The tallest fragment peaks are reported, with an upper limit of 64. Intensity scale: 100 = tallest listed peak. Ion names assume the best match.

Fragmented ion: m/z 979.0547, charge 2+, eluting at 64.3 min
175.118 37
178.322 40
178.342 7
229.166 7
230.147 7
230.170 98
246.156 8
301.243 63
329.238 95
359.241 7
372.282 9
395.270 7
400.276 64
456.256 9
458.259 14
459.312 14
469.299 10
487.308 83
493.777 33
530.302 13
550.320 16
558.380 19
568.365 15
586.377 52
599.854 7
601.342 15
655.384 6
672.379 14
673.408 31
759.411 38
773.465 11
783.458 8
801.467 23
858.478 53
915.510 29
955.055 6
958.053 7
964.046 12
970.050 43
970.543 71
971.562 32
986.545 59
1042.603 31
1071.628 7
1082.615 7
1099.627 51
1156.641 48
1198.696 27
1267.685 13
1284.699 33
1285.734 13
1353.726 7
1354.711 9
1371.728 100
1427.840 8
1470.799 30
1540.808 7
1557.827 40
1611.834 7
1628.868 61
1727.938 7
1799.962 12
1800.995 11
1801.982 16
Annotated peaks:
mz,ion
175.118,y1
246.156,y2
359.241,y3
530.302,y5
601.342,y6
672.379,y7
759.411,y8
858.478,y9
971.562,y10
1042.603,y11
1156.641,y12
1284.699,y13
1371.728,y14
1470.799,y15
1557.827,y16
1628.868,y17
329.238,b1
400.276,b2
487.308,b3
586.377,b4
673.408,b5
801.467,b6
915.510,b7
986.545,b8
1099.627,b9
1198.696,b10
1285.734,b11
456.256,y4-17
1267.685,y13-17
1353.726,y14-18
1354.711,y14-17
1540.808,y16-17
1611.834,y17-17
469.299,b3-18
568.365,b4-18
783.458,b6-18
1082.615,b9-17
301.243,a1
372.282,a2
459.312,a3
558.380,a4
970.050,parent-18^2
970.543,parent-17^2
230.170,whole tag
Possible sequences:
#1 [+229.1629]-VASVSQNAIVSAAGNIAR	secure
Mods: a TMT 6/10/11-plex tag on the N-terminus | Formula: C80[13C]4H146N25[15N]O27 | Theoretical neutral mass: 1956.0955 Da | Explained intensity: 86% | Backbone bonds with an ion: 16 of 17 | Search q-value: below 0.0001 | Taxon: Homo sapiens | Stretches of unproven order: G14-N15

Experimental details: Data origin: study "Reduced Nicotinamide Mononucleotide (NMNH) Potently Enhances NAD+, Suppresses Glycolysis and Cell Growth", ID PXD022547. The analysed material came from Homo sapiens. The study tests whether reduced nicotinamide mononucleotide (NMNH) raises NAD+ and NADH more strongly than NMN and how it affects glycolysis, the TCA cycle and cell growth. Proteomics of human cultured cells treated with NMNH or control used TMT sixplex labelling, so each run holds a mix of conditions, apparently split into HPLC fractions. Sample conditions: material: cultured cells. Proteins were digested with trypsin. Acquisition details: instrument Orbitrap Fusion Lumos, fragmentation HCD.